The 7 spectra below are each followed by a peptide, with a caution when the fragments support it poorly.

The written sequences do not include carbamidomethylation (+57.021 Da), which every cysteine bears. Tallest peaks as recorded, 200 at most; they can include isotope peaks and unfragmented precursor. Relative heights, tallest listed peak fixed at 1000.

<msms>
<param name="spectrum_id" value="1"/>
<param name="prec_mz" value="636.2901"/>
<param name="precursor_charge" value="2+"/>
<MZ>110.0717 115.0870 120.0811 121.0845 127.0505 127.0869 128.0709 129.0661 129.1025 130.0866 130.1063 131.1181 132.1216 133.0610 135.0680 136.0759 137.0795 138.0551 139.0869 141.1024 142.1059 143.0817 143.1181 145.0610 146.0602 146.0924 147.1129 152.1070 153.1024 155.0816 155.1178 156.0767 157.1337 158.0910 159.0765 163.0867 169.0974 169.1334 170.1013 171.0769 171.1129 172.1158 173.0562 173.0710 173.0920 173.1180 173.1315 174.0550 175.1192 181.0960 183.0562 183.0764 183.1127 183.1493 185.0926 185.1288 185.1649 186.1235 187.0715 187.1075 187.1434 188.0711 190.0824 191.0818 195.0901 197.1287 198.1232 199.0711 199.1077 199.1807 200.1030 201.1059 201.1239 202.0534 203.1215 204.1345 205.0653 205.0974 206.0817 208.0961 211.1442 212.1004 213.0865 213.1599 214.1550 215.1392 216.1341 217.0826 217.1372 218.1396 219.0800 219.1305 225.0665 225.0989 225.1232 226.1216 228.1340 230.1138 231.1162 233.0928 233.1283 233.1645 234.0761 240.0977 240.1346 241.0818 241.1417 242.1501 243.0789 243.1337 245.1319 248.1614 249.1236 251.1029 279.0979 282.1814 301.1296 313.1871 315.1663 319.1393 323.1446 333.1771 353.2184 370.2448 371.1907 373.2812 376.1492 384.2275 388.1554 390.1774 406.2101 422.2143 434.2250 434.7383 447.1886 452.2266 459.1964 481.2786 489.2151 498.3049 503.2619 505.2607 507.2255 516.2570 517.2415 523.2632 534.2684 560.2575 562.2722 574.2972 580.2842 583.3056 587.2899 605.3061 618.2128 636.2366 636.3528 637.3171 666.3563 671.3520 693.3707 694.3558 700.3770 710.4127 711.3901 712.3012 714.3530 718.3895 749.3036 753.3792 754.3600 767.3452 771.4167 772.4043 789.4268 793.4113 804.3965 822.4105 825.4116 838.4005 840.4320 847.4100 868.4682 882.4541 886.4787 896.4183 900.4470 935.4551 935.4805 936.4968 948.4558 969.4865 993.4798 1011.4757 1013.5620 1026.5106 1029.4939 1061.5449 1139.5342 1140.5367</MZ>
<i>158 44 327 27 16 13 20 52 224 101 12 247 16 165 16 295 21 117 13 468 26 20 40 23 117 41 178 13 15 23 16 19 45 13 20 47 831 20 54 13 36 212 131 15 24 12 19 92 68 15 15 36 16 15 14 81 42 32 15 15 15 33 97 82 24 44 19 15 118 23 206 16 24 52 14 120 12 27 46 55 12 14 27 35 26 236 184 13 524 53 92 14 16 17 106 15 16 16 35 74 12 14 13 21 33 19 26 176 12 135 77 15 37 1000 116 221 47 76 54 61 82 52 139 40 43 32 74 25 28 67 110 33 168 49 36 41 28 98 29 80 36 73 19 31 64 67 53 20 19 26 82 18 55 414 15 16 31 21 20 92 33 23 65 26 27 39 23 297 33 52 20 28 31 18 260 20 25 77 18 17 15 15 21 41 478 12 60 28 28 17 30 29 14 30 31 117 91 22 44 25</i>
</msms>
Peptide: no reliable match

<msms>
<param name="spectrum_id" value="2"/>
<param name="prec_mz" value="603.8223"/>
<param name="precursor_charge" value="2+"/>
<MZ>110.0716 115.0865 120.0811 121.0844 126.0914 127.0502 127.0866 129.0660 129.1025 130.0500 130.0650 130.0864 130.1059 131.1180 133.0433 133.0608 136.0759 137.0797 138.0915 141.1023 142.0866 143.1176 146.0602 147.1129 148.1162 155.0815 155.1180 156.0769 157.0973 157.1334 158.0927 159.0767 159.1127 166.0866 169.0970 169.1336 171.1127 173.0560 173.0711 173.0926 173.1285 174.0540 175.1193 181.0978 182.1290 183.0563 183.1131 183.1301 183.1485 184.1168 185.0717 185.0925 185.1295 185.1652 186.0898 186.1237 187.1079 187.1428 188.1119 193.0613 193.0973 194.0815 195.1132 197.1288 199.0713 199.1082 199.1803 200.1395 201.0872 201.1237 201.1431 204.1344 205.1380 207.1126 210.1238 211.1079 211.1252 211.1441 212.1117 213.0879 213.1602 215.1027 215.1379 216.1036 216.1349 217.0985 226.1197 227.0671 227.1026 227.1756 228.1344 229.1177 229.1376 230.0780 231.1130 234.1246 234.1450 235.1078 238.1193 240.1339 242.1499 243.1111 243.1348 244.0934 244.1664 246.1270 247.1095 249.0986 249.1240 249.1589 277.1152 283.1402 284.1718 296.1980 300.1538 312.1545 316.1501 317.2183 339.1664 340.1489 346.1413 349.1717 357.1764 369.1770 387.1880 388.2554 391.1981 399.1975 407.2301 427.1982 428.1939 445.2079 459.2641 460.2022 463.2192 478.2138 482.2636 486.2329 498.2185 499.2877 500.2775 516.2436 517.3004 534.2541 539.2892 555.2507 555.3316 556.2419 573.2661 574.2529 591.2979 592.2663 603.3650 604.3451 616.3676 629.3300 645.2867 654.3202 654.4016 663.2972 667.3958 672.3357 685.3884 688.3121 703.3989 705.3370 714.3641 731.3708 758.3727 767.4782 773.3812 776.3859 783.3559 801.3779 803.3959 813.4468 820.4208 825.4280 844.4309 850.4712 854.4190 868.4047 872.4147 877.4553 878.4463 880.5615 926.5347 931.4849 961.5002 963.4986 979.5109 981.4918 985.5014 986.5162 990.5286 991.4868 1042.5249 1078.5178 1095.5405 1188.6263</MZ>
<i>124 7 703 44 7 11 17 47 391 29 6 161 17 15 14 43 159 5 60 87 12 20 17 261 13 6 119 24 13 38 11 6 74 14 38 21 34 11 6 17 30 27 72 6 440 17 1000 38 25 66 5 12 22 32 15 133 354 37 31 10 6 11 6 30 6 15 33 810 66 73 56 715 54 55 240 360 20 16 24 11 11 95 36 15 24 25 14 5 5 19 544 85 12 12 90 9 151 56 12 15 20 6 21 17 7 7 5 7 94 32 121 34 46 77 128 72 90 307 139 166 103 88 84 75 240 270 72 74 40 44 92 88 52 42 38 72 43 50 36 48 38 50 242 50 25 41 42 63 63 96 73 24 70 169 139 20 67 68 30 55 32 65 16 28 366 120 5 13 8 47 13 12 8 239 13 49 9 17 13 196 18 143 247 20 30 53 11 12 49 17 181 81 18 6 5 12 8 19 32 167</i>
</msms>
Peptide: none found

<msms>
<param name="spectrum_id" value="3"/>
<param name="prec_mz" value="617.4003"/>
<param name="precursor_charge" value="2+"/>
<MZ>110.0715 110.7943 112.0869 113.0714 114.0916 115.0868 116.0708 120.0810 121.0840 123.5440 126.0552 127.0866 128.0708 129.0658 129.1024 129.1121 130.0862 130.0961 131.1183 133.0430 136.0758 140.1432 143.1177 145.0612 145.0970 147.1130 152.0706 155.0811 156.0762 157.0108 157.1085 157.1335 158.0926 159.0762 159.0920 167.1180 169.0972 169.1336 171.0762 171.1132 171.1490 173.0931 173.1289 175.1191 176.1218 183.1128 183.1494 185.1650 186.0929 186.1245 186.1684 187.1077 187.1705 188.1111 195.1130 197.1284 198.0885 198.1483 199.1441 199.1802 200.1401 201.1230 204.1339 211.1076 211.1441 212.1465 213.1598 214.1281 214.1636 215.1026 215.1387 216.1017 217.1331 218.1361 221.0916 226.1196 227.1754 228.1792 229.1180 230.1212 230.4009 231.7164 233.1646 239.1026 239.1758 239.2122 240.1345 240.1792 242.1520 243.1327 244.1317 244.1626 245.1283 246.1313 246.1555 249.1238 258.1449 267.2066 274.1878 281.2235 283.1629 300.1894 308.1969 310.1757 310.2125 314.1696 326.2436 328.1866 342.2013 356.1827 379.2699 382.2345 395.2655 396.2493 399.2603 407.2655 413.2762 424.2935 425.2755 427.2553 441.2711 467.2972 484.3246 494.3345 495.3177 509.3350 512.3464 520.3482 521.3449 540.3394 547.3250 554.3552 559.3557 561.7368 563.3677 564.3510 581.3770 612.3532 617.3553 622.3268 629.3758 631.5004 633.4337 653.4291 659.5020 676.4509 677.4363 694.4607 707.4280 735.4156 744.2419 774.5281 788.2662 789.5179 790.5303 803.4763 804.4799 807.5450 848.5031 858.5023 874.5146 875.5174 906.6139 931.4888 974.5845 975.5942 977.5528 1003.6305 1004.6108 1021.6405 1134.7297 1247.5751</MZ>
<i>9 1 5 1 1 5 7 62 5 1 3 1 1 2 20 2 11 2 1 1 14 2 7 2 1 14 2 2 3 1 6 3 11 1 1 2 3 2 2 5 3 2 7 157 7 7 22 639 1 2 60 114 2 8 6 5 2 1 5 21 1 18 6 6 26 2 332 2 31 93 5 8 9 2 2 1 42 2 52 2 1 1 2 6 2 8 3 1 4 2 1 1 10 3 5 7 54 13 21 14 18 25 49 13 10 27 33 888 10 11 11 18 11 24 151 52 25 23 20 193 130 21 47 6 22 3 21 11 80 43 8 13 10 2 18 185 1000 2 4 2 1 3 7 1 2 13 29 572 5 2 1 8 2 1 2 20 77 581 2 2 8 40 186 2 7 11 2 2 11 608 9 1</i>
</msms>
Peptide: VIDVILPPIVR
Conf.: about even
Other possibilities: IVDVILPPIVR (about even)
Ion assignments, taking the likeliest candidate: 112.0869 -> immonium R-NH3, 129.1121 -> immonium R, 157.1085 -> y1-H2O, 158.0926 -> y1-NH3, 167.1180 -> int. PP-CO, 175.1191 -> y1, 176.1218 -> y1 isotope, 183.1494 -> int. LP-CO, 185.1650 -> a2, 186.1684 -> a2 isotope, 187.1077 -> int. DV-CO, 187.1705 -> a2 2nd isotope, 188.1111 -> int. DV-CO isotope, 195.1130 -> int. PP, 199.1802 -> int. IL-CO, 201.1230 -> int. ID-CO, 211.1441 -> int. LP, 212.1465 -> int. LP isotope, 213.1598 -> b2, 214.1636 -> b2 isotope, 215.1026 -> int. DV, 227.1754 -> int. IL, 228.1792 -> int. IL isotope, 229.1180 -> int. ID, 230.1212 -> int. ID isotope, 274.1878 -> y2, 300.1894 -> a3, 308.1969 -> int. LPP, 310.1757 -> b3-H2O, 310.2125 -> int. PIV, 326.2436 -> int. VIL, 328.1866 -> b3, 399.2603 -> a4, 407.2655 -> int. PPIV, 427.2553 -> b4, 441.2711 -> int. IDVI, 467.2972 -> y4-NH3, 484.3246 -> y4, 512.3464 -> a5, 540.3394 -> b5, 559.3557 -> y10-NH3++, 564.3510 -> y5-NH3, 581.3770 -> y5, 653.4291 -> b6, 677.4363 -> y6-NH3, 694.4607 -> y6, 807.5450 -> y7, 906.6139 -> y8, 1003.6305 -> y9-H2O, 1004.6108 -> y9-NH3, 1021.6405 -> y9, 1134.7297 -> y10

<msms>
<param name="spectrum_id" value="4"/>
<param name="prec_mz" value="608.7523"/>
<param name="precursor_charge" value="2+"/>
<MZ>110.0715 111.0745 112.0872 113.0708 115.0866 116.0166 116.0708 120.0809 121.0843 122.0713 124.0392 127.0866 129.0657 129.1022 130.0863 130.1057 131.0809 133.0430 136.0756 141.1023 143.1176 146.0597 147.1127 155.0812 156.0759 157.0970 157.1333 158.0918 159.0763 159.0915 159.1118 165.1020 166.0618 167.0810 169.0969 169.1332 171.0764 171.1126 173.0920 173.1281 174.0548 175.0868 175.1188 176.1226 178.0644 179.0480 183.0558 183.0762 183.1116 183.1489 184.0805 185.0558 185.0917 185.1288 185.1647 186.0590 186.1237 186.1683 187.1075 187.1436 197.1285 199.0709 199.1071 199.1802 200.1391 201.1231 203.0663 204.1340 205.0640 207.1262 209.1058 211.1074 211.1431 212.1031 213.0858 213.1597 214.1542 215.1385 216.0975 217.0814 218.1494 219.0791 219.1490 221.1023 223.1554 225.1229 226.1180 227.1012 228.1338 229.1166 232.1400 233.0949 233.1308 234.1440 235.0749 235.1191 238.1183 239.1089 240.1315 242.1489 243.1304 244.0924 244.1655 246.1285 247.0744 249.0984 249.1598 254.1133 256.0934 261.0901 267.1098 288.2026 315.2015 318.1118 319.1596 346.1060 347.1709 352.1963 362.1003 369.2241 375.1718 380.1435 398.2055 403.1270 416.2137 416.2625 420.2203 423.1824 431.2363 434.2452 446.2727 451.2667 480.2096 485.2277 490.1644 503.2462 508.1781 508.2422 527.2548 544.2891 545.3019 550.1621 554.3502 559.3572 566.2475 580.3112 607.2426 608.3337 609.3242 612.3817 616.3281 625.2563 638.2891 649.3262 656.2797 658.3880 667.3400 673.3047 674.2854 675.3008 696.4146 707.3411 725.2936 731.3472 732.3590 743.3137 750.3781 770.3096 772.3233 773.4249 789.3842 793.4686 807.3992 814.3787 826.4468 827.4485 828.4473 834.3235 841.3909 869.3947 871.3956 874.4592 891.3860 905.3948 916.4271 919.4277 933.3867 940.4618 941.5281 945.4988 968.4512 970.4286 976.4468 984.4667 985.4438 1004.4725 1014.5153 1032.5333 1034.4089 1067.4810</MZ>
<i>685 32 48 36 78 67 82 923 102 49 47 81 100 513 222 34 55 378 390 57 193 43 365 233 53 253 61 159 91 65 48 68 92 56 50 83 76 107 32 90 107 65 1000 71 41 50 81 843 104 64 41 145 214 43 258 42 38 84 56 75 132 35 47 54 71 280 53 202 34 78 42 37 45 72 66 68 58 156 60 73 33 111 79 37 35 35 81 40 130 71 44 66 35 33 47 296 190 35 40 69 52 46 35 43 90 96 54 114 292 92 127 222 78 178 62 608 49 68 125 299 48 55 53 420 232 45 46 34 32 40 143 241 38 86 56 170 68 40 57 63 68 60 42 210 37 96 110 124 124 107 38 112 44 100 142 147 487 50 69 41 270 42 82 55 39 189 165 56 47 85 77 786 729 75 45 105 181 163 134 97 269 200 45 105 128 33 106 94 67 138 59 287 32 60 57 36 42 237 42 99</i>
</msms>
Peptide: no confident match

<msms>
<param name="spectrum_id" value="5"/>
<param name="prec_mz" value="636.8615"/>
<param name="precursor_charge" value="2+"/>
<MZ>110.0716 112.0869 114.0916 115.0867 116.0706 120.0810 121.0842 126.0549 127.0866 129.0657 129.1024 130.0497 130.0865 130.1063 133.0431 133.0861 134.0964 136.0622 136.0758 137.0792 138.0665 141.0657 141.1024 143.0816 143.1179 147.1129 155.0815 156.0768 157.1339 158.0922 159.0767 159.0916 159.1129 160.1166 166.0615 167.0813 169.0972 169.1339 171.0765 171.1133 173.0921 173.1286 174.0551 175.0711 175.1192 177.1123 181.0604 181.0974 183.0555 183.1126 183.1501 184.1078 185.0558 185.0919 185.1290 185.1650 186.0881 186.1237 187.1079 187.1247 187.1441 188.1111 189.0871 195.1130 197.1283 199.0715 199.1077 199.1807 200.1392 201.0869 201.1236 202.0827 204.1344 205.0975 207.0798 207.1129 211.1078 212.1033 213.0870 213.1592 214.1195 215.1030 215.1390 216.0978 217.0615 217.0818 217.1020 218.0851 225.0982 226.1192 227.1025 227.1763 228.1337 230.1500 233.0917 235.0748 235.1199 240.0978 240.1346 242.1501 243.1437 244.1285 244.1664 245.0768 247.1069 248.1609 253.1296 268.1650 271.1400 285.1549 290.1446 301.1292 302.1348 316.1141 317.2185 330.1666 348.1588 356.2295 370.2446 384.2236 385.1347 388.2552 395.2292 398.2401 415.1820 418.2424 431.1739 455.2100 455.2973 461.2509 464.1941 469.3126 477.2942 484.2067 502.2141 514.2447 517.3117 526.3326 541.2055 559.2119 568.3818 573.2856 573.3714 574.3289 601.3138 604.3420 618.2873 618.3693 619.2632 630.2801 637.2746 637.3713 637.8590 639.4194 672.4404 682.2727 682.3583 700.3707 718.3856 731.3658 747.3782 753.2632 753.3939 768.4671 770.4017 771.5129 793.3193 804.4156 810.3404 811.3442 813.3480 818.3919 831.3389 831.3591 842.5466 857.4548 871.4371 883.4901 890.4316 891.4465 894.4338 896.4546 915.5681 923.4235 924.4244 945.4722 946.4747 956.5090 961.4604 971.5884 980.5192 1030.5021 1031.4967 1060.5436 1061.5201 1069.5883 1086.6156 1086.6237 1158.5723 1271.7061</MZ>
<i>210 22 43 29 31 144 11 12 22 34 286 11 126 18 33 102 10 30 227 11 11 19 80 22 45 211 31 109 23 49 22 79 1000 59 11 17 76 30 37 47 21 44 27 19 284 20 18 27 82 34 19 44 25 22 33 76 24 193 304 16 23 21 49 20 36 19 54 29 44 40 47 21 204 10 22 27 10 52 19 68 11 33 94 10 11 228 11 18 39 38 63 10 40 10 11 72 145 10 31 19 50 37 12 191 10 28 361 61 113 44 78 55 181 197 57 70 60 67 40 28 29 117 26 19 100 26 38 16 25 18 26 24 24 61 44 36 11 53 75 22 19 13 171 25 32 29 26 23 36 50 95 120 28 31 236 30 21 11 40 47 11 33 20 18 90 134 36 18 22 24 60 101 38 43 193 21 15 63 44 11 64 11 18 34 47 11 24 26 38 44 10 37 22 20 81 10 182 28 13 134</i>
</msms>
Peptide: no confident match

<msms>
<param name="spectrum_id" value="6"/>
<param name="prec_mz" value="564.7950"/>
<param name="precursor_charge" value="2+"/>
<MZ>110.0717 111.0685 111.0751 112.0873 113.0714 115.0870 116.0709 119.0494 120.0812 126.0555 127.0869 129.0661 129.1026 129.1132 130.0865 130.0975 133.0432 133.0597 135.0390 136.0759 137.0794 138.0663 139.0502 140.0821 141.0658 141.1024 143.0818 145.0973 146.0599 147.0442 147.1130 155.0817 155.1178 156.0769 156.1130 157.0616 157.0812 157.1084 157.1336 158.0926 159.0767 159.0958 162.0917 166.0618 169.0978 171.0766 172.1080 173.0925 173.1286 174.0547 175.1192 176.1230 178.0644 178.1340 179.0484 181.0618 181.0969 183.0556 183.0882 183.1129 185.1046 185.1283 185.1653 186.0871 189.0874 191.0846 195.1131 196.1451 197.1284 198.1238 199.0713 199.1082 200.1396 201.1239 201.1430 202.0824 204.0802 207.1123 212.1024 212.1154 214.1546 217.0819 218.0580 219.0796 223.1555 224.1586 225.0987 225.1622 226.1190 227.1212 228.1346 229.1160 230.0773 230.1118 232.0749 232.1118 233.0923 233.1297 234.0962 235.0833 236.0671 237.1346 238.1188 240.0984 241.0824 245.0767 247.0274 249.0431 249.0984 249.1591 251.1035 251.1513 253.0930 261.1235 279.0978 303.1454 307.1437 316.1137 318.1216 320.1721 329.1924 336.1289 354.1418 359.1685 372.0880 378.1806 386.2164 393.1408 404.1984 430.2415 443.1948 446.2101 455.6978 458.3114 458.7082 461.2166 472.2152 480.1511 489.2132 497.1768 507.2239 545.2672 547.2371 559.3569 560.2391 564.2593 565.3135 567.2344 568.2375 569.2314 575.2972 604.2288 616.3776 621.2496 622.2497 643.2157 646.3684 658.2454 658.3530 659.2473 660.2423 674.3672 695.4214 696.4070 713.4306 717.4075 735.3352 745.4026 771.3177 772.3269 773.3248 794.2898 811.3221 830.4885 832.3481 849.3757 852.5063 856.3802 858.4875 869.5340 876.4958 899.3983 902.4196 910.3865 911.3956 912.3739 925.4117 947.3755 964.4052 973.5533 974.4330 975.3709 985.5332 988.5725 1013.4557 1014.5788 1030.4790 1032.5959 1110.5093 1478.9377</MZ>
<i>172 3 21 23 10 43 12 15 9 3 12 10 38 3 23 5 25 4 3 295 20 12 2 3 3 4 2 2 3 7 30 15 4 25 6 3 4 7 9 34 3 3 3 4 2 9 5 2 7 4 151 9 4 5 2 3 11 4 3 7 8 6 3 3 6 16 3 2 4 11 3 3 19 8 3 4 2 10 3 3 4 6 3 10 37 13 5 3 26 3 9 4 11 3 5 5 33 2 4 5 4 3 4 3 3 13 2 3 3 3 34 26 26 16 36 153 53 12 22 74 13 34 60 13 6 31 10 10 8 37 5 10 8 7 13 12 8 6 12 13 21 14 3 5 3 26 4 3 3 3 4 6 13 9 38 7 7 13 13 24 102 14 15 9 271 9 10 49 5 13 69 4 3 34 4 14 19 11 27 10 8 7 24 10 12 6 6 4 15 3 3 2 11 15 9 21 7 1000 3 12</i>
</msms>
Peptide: no confident match

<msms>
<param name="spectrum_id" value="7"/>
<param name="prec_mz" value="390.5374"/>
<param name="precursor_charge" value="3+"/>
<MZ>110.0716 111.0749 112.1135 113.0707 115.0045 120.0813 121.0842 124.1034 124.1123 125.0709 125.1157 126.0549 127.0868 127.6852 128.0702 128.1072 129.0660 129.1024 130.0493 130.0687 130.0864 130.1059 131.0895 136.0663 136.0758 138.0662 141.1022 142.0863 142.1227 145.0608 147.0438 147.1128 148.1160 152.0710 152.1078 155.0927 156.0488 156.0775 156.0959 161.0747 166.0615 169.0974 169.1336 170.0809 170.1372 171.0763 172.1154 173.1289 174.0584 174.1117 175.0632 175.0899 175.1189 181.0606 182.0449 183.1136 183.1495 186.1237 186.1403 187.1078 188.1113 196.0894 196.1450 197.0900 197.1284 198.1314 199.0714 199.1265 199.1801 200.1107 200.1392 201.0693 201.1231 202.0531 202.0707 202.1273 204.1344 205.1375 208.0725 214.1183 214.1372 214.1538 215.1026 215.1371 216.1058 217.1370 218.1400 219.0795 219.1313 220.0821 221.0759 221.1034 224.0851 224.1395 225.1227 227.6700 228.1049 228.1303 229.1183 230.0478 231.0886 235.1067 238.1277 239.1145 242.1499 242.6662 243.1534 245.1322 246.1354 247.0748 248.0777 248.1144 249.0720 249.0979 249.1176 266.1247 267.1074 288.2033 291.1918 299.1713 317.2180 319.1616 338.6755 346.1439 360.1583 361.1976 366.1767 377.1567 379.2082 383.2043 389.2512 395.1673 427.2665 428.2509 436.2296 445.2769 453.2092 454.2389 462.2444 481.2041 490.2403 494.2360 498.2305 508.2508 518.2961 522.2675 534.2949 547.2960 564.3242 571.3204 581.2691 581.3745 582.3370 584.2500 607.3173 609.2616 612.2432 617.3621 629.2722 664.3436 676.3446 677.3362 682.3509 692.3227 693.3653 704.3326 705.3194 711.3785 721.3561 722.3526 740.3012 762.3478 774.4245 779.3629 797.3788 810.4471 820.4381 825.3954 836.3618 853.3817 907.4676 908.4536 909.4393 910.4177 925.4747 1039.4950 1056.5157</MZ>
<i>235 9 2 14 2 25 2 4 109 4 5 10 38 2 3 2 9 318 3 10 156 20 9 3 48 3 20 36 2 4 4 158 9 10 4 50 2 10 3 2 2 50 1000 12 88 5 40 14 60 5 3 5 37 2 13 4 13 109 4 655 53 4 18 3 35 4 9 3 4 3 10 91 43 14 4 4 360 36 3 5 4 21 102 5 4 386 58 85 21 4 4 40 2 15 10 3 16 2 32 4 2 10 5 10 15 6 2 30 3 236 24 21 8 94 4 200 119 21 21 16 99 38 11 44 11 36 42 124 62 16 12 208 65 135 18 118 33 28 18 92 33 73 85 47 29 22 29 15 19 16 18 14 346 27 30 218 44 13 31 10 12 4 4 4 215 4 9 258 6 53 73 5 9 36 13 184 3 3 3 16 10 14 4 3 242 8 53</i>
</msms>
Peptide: LMDVEHQIGK
Conf.: almost certain
Ion assignments: 110.0716 -> immonium H, 111.0749 -> immonium H isotope, 129.1024 -> y1-H2O, 130.0864 -> y1-NH3, 131.0895 -> y1-NH3 isotope, 147.1128 -> y1, 148.1160 -> y1 isotope, 186.1237 -> y2-H2O, 187.1078 -> y2-NH3, 188.1113 -> y2-NH3 isotope, 201.1231 -> int. VE-CO, 202.1273 -> int. VE-CO isotope, 204.1344 -> y2, 205.1375 -> y2 isotope, 214.1538 -> int. QI-CO, 215.1026 -> int. DV, 216.1058 -> int. DV isotope, 217.1370 -> a2, 218.1400 -> a2 isotope, 219.0795 -> int. MD-CO, 220.0821 -> int. MD-CO isotope, 229.1183 -> int. VE, 238.1277 -> int. HQ-CO, 239.1145 -> int. EH-CO, 242.1499 -> int. QI, 243.1534 -> int. QI isotope, 245.1322 -> b2, 246.1354 -> b2 isotope, 247.0748 -> int. MD, 248.0777 -> int. MD isotope, 249.0979 -> int. EH-H2O, 266.1247 -> int. HQ, 267.1074 -> int. EH, 299.1713 -> int. QIG, 317.2180 -> y3, 346.1439 -> int. MDV, 360.1583 -> b3, 366.1767 -> int. VEH, 377.1567 -> int. EHQ-H2O, 379.2082 -> int. HQI, 395.1673 -> int. EHQ, 427.2665 -> y4-H2O, 428.2509 -> y4-NH3, 436.2296 -> int. HQIG, 445.2769 -> y4, 454.2389 -> y8-H2O++, 481.2041 -> int. DVEH, 494.2360 -> int. VEHQ, 508.2508 -> int. EHQI, 582.3370 -> y5, 693.3653 -> y6-H2O, 711.3785 -> y6, 810.4471 -> y7, 825.3954 -> a7, 836.3618 -> b7-NH3, 853.3817 -> b7, 907.4676 -> y8-H2O, 908.4536 -> y8-NH3, 925.4747 -> y8, 1039.4950 -> y9-NH3, 1056.5157 -> y9

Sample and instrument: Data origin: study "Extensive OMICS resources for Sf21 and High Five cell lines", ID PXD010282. The study covers Spodoptera frugiperda and Trichoplusia ni. The protease used was trypsin. Fragments with a clear isotope pattern were recalculated as singly charged ions.